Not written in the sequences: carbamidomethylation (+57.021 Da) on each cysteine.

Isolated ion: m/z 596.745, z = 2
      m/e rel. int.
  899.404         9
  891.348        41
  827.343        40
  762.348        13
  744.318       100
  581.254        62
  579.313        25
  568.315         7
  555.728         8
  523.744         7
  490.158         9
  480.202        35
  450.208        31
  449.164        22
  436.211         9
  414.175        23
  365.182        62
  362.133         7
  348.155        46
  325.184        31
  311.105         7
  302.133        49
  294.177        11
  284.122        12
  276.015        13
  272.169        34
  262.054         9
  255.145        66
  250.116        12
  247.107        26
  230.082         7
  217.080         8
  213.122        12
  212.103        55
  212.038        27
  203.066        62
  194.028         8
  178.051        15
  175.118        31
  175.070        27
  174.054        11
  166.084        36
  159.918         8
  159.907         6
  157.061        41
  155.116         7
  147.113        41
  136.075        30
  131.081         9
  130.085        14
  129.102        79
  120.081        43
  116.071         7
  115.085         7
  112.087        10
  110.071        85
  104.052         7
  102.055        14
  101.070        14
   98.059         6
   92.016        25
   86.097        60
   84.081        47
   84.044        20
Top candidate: SDVM(+15.99)YTDW(+31.99)K, probability 90%
Modifications: oxidation on M4 and dioxidation on W8
Chemical formula: C51H73N11O20S
Share of listed intensity explained: 43%
Cleavages seen: 7 of 8
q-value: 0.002
Source protein: Alpha-1-acid glycoprotein 2 (ORM2, P19652)
Protein positions: 171-179
Protein's organism: Homo sapiens
Measured neutral mass: 1191.475 Da
Residues whose order the peaks leave open: S1-D2
Marked peaks:
Imm-K-NH3	84.081
Imm-M	104.052
y1-H2O	129.102
y1-NH3	130.085
Imm-Y	136.075
y1	147.113
a2	175.070
b2	203.066
b3-H2O	284.122
b3	302.133
y2-NH3	348.155
y2	365.182
b4	449.164
y3	480.202
y4	581.254
y5	744.318
y6	891.348

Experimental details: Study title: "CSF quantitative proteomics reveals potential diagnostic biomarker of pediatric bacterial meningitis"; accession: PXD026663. The sample was taken from Homo sapiens. Sample details: material: cerebrospinal fluid. Digestion: trypsin. MS/MS acquired on Q Exactive. Fragments with a clear isotope pattern were recalculated as singly charged ions.